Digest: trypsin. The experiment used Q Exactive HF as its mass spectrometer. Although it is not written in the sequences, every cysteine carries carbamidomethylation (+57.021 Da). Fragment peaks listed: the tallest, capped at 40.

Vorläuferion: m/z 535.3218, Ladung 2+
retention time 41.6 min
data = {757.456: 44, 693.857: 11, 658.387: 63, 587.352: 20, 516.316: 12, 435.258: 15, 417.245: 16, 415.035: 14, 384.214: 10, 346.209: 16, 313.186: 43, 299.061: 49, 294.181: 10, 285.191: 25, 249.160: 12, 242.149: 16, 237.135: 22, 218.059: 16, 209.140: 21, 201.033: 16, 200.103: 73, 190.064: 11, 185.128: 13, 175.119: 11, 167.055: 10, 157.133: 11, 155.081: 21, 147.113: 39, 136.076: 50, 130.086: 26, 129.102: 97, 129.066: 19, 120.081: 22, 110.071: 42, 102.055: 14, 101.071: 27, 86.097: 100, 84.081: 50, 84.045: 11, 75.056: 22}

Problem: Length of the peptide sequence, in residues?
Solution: Number of residues: 12.

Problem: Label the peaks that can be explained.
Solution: 147.113 y1 +K, 346.209 y3 +AQ, 417.245 y4 +A, 516.316 y5 +V, 587.352 y6 +A, 294.181 y6++, 658.387 y7 +A, 757.456 y8 +V, 129.066 b2 +GA, 200.103 b3 +A, 313.186 b4 +L, 129.102 y1-H2O, 130.086 y1-NH3, 101.071 a2, 285.191 a4, 157.133 internal AL-CO, 185.128 internal AL, 242.149 internal VAA, 84.045 imm(Q-NH3), 84.081 imm(K-NH3), 86.097 imm(L/I)

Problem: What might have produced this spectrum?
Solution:
1. GAALVAAVAAQK 0.99

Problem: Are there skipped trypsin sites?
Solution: None were missed.

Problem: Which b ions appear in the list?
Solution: b2, b3 and b4.